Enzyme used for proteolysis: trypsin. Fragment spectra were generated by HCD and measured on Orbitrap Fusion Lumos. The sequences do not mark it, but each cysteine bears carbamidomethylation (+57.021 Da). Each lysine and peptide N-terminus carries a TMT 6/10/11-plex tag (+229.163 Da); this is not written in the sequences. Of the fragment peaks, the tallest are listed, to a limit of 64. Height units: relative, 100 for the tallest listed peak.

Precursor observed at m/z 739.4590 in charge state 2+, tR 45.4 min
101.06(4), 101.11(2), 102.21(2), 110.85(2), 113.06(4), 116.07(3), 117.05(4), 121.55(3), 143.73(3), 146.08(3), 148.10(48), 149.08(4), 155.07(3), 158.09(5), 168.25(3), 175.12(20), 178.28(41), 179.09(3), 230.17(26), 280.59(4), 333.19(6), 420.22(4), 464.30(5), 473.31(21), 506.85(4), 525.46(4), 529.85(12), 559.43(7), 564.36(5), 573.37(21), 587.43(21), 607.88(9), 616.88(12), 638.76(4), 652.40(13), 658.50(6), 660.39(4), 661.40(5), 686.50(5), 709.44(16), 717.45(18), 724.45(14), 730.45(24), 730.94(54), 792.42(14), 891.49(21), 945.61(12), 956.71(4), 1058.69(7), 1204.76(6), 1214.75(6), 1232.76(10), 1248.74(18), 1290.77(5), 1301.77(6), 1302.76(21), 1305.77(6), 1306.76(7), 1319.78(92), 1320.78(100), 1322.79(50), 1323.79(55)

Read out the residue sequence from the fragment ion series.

Precursor m/z 739.4590, charge 2+, neutral mass 1476.903 Da.

y ladder as read from the C-terminus, with water plus a proton (19.018) as the base:
y1 175.12: +156.10 = R
y3 333.19: +158.07 = a gap consistent with A + S, or G + T
y4 420.22: +87.03 = S
y? 792.42: +372.20 = a gap, not read here
y? 891.49: +99.07 = V
Remaining mass between the last y ion and MH+: 586.42 = K(+229.16) with the terminal +229.16

b ladder as read from the N-terminus, with a proton (1.007) as the base:
b1 587.43: +586.42 = K(+229.16) with the terminal +229.16
b2 686.50: +99.07 = V
b? 945.61: +259.11 = a gap consistent with C(+57.02) + V, or M + Q
b? 1058.69: +113.08 = L/I
b? 1232.76: +174.07 = a gap consistent with S + S
Step from the last b ion to MH+ less water: 227.14 = a gap consistent with A + R, or L/I + N, or Q + V

From b 1232.76, y 333.19 and the neutral mass: 87.03 = S
From b 1232.76, y 175.12 and the neutral mass: 71.04 = A

Combined: KV{259.11}LSSAR. These steps give only the mass of each gap. L = Leu or Ile.

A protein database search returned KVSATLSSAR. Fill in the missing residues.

259.11: SAT, 259.117 by calculation
Total: 1476.903 Da calculated, 1476.903 Da from the precursor.

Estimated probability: 99%
Matched peaks:
y1-NH3	158.09
y1	175.12
cleaved tag	230.17
y3	333.19
y4	420.22
b5-H2O²⁺	464.30
b5²⁺	473.31
b6²⁺	529.85
a1	559.43
b7-H2O²⁺	564.36
b7²⁺	573.37
b1	587.43
b8-H2O²⁺	607.88
b8²⁺	616.88
b9²⁺	652.40
a2	658.50
b2	686.50
prec-H2O²⁺	730.45
prec-NH3²⁺	730.94
y8	792.42
y9	891.49
b5	945.61
b6	1058.69
a8	1204.76
b8-H2O	1214.75
b8	1232.76